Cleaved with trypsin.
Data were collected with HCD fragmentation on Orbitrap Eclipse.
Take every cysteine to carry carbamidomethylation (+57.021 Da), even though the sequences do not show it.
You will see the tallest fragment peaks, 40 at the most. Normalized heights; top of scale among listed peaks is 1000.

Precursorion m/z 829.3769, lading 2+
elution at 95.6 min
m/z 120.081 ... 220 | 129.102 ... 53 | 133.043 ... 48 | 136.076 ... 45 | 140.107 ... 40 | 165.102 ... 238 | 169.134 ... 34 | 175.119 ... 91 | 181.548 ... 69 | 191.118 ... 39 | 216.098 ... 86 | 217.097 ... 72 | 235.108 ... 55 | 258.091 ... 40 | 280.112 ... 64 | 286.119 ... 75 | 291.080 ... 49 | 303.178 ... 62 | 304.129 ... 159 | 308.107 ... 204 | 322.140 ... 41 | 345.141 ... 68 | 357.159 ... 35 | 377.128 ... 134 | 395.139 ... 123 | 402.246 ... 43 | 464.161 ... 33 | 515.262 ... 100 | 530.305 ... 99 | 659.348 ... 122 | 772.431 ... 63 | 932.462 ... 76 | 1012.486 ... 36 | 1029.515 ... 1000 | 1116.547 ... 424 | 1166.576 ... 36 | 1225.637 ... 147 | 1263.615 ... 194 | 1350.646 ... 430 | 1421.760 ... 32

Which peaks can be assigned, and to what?
y(8) at 1029.515; y(11) at 1350.646; y(9) at 1116.547; imm(F) at 120.081; b(2) at 308.107; y(10) at 1263.615; int SFS-18 at 304.129; b(3)-18 at 377.128; b(3) at 395.139; y(5) at 659.348; y(8)^2+ at 515.262; y(4) at 530.305; y(1) at 175.119; y(7) at 932.462; int SF-18 at 217.097; a(2) at 280.112; y(6) at 772.431; y(2) at 303.178; int SF at 235.108; imm(C(cam)) at 133.043; y(3) at 402.246; int SFS at 322.140; int PC at 258.091; y(8)-17 at 1012.486

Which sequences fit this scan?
{"FCSFSPCIEQVQR": "99%"}

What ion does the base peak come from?
For m/z 1029.515, the assignment is y(8): the last 8 residues (PCIEQVQR), charge 1+.

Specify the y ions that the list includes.
y1, y2, y3, y4, y5, y6, y7, y8, y9, y10 and y11.

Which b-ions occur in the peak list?
b2 and b3.